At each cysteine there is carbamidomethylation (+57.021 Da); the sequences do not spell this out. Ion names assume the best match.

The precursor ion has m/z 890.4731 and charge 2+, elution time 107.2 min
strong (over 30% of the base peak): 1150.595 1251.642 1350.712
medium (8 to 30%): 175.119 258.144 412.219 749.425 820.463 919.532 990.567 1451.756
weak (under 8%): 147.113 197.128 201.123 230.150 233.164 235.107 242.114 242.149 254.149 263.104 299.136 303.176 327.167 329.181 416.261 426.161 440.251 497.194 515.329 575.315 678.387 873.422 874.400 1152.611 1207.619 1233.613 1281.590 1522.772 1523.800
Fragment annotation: 175.119 (y1); 201.123 (int(TV)); 230.150 (a3); 235.107 (int(AY)); 242.149 (int(LQ)); 258.144 (b3); 303.176 (y2); 329.181 (b4); 412.219 (b5-H2O); 416.261 (y3); 515.329 (y4); 678.387 (y5); 749.425 (y6); 820.463 (y7); 919.532 (y8); 990.567 (y9); 1150.595 (y10); 1251.642 (y11); 1350.712 (y12); 1451.756 (y13)
Top hit: SGIATVTCAVAAYVLQR [0.99]
Mods: only the fixed ones
Monoisotopic mass: 1778.9349 Da
Bond coverage: 14 of 16
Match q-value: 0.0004
Precursor neutral mass: 1778.932 Da
Residues whose order the peaks leave open: S1-I3

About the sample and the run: The study traces how sperm conjugation evolved across arthropods and uses comparative proteomics of spermatostyles (sperm conjugate structures) from true bugs to test for molecular convergence with beetles. Spermatostyles pooled from several males were prepared in two replicate samples per species, each split into four gel slices. For digestion, trypsin was used. Spectra were acquired on Orbitrap Fusion Lumos.